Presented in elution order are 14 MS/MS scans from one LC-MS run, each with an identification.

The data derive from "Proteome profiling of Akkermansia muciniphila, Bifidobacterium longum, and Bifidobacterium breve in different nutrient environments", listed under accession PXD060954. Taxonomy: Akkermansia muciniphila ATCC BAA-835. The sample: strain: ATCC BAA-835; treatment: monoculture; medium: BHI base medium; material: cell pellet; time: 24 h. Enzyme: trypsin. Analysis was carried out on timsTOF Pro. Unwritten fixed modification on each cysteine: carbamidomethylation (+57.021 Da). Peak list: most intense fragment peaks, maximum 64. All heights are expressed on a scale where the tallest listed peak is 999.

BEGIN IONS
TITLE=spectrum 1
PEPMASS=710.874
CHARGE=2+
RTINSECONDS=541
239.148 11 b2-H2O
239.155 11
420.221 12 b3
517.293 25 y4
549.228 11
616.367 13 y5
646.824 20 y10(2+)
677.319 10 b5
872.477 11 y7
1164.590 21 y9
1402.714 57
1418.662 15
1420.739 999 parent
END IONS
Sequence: KQYEQQVEQIK
How sure: highly likely, 90%

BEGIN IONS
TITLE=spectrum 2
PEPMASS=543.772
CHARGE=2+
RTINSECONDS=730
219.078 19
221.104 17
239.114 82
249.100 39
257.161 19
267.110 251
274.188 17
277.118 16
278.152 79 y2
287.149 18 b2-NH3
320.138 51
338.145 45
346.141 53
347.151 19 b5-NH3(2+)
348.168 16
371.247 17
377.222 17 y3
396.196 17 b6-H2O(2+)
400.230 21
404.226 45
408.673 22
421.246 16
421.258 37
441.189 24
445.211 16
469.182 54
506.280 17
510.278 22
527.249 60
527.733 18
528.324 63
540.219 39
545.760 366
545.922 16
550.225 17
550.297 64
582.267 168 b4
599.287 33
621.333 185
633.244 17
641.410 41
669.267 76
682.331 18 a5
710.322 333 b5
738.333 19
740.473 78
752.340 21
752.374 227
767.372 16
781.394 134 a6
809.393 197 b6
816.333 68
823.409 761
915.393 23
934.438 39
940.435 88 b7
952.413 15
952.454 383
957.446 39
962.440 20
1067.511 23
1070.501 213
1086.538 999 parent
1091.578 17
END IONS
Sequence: FRYDQVMK
How sure: highly likely, 95%
Likely co-fragmented peptide: DMVVLKPQR (2+), giving b3 346.141, y3 400.230, b4 445.211, y4 528.324, y5 641.410, y6 740.473

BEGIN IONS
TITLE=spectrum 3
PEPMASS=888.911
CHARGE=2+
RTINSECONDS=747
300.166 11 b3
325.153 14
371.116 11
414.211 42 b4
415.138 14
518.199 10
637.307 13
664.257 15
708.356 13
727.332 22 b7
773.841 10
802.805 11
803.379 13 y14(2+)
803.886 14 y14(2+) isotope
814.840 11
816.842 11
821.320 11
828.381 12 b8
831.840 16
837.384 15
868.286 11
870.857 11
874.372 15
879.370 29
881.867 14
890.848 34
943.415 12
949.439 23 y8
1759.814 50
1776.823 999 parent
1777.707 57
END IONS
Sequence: GNKNPESTPSWM[+15.9949]DVAK
How sure: highly likely, 90%

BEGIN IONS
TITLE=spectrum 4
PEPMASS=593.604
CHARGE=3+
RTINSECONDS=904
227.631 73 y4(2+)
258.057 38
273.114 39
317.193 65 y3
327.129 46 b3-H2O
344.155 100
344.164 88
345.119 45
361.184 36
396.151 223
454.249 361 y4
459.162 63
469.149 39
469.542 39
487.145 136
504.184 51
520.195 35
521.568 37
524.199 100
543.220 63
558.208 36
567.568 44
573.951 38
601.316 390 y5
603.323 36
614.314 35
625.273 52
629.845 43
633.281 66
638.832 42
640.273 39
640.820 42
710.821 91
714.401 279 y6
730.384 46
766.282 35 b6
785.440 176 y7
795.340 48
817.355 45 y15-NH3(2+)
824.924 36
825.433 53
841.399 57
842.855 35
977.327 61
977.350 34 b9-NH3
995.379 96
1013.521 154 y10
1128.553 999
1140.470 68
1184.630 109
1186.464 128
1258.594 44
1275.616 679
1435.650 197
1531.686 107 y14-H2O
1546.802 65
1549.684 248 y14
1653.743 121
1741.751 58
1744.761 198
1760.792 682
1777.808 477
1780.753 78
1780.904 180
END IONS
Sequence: QTDCFNGGNALFHAAR
How sure: highly likely, 90%

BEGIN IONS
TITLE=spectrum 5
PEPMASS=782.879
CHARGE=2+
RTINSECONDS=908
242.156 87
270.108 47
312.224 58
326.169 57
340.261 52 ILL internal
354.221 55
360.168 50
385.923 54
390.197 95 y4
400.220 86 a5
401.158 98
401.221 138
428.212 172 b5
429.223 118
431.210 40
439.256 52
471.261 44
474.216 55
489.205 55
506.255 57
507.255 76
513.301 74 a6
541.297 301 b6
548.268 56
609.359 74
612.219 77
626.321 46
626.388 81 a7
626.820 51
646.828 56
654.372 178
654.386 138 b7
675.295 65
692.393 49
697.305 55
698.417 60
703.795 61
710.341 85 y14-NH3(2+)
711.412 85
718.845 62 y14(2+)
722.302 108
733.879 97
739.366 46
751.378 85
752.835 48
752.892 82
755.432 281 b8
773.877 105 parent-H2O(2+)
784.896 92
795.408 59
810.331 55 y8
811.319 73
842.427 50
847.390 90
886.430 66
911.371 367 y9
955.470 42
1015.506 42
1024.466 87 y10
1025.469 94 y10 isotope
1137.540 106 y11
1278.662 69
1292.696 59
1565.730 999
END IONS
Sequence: GAGEILLTSM[+15.9949]DADGAK
How sure: highly likely, 90%

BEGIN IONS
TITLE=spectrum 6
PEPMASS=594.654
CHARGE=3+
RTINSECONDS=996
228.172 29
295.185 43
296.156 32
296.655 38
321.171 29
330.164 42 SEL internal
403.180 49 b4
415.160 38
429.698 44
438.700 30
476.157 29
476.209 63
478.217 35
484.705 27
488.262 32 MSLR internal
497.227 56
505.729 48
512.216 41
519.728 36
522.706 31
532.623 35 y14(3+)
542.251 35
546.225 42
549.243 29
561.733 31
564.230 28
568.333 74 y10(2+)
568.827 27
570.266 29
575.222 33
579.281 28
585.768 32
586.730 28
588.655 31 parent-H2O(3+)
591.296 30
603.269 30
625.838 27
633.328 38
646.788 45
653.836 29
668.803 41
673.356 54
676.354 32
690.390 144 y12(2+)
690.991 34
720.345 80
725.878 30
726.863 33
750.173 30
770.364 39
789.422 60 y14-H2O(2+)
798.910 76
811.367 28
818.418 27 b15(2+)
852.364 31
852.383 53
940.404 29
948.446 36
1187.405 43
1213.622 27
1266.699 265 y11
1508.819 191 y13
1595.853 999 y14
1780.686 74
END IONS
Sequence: SVSELMSLRPEAVHVK
How sure: highly likely, 90%

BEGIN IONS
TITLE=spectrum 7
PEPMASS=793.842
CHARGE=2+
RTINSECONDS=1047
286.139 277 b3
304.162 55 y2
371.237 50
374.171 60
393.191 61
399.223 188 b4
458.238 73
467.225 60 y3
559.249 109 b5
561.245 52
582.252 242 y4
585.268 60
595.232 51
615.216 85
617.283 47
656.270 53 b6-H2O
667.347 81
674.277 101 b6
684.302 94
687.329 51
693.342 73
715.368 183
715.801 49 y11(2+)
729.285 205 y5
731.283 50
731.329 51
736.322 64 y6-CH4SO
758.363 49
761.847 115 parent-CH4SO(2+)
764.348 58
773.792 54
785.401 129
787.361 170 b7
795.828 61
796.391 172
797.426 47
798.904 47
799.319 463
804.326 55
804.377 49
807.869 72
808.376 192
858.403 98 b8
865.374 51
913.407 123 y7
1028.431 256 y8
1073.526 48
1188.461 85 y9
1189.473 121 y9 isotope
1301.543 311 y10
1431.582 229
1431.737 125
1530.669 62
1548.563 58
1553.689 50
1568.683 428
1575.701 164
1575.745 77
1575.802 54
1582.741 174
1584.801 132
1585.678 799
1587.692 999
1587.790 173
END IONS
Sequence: GVEICDLAM[+15.9949]DYER
How sure: almost certain, 99%

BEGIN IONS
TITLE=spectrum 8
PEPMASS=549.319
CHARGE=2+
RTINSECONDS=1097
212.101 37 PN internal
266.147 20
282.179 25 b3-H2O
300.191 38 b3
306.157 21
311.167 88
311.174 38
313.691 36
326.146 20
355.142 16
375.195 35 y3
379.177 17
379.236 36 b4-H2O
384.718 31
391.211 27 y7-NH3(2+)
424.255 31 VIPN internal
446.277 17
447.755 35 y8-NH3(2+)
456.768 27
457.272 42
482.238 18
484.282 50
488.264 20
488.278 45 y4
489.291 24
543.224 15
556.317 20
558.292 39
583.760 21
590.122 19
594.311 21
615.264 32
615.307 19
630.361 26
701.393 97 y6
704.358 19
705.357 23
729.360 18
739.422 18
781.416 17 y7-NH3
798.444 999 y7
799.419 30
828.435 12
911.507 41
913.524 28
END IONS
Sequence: SVIPNVLAER
How sure: highly likely, 90%

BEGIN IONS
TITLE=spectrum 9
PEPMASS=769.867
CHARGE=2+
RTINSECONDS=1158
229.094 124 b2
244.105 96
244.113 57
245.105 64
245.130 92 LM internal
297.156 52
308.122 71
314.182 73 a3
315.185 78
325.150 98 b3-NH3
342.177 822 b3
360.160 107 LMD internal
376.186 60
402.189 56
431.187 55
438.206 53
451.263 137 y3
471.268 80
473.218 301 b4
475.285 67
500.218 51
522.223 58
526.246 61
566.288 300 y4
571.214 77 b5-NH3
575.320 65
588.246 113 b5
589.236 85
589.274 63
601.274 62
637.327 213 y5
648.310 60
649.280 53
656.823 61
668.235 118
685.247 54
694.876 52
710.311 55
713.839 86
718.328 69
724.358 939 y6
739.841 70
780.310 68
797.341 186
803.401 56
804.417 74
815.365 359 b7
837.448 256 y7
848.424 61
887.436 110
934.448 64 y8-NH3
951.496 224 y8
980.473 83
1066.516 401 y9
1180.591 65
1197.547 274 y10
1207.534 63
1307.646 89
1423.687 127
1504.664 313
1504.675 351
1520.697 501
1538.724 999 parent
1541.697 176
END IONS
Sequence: NNLMDNLSADYIR
How sure: almost certain, 99%

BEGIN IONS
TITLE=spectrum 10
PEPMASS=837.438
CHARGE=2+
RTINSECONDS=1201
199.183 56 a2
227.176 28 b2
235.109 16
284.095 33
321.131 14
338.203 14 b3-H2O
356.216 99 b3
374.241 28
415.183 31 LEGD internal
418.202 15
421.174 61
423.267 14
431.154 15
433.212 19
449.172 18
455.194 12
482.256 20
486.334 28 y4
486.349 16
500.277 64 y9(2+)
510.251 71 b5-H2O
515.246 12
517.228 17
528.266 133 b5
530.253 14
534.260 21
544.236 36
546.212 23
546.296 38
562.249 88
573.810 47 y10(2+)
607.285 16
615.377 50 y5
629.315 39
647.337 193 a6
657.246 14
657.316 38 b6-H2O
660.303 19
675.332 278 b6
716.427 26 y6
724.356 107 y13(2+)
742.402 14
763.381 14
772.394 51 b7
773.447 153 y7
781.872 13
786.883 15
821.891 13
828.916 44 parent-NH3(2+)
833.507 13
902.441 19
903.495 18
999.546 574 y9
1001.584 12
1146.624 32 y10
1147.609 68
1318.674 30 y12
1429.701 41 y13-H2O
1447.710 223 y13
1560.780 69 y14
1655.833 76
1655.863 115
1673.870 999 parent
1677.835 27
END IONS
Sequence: LLEGDFPEGTEIVVR
How sure: almost certain, 99%

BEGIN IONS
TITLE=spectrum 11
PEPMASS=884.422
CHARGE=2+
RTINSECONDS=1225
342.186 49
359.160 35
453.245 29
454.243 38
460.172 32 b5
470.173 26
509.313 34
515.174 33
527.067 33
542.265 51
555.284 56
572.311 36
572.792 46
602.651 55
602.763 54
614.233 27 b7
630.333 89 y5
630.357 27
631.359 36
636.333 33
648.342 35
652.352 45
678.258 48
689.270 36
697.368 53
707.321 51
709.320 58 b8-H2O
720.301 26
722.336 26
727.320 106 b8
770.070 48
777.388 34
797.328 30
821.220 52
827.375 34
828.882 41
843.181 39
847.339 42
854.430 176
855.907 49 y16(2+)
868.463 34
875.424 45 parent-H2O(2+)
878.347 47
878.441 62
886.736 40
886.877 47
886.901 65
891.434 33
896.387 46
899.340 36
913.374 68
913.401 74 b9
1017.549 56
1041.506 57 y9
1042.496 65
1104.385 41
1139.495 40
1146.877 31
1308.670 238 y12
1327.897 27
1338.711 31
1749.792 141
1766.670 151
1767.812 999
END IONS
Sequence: GTDGEPGLWPGAPEAWK
How sure: highly likely, 90%

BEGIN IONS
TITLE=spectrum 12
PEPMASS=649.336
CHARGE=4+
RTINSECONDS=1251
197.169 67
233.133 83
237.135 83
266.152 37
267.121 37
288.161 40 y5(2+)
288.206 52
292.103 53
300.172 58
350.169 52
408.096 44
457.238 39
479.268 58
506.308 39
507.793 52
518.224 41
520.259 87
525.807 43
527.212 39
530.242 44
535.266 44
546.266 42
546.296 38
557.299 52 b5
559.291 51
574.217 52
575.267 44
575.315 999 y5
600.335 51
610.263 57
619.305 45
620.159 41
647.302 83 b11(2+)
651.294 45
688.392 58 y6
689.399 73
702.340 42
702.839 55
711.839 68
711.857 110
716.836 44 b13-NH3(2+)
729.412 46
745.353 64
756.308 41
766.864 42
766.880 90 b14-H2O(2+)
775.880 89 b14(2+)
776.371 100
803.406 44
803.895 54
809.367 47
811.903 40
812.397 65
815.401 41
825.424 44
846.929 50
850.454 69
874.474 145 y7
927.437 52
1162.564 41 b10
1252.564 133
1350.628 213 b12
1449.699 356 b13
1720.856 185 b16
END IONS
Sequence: LKEDAPHLEEMGVTAVWIPPAYK
How sure: highly likely, 90%

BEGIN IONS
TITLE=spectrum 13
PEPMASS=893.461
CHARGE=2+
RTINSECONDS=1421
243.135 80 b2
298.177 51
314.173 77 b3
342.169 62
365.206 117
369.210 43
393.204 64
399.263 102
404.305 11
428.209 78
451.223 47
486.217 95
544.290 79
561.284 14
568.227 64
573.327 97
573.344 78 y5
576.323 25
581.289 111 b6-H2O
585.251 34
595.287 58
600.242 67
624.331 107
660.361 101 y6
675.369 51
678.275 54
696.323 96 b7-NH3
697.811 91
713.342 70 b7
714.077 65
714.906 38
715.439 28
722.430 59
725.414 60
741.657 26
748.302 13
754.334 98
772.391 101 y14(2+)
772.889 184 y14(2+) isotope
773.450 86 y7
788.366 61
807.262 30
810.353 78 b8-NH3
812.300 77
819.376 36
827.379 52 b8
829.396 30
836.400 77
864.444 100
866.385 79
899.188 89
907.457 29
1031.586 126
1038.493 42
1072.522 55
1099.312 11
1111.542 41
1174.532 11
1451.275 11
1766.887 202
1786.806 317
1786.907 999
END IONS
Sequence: IEAIDGNNWISGIIDR
How sure: highly likely, 90%

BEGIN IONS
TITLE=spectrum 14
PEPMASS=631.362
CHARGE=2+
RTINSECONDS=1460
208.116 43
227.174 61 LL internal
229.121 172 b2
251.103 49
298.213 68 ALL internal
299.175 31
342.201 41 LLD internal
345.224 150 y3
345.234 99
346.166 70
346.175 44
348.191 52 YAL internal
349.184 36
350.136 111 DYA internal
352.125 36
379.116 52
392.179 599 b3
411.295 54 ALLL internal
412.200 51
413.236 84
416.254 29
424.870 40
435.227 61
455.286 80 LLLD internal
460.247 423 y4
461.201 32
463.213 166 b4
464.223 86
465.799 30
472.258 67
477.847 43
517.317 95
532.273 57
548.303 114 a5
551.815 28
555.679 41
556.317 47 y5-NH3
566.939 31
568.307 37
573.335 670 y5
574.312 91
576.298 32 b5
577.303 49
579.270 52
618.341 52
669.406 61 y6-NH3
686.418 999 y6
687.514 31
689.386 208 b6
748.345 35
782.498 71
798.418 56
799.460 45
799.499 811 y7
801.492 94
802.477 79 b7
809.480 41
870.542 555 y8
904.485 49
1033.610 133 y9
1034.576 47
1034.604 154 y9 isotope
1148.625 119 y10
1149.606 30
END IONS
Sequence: IDYALLLDGLR
How sure: almost certain, 99%